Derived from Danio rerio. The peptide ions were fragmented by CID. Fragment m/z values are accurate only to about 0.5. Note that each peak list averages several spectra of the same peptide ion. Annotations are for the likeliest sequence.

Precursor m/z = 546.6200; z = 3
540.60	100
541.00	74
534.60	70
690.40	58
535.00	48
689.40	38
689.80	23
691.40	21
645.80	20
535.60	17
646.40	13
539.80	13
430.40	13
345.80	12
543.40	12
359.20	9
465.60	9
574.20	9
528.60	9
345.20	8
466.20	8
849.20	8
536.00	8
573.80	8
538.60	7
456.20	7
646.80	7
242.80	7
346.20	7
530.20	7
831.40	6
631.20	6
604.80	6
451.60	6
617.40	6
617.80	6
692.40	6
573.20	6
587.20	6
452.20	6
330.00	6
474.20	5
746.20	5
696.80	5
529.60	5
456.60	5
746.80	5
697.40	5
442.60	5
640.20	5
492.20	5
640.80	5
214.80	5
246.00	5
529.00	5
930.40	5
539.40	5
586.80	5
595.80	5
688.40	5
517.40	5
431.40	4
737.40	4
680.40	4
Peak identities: 246.00 y2+ +VK, 359.20 y3+ +I, 430.40 y4+ +A, 543.40 y5+ +L, 690.40 y6+ +F, 345.80 y6++, 517.40 y9++ +EDV, 574.20 y10++ +L, 617.40 y11++ +S, 645.80 y12++ +G, 689.40 y13++ +S, 492.20 b5+, 849.20 b8+ +LED, 587.20 b6-H2O+, 465.60 b9-H2O++, 540.60 parent-H2O+++, 431.40 y4+ 13C, 691.40 y6+ 13C
Best hit: EMSGSLEDVFLAIVK
Reliability: 0.99
Mods: none; Molecular formula: C73H120N16O24S; Matched intensity: 41%; Order not shown by the fragments: E1-M2, E7-D8, V14-K15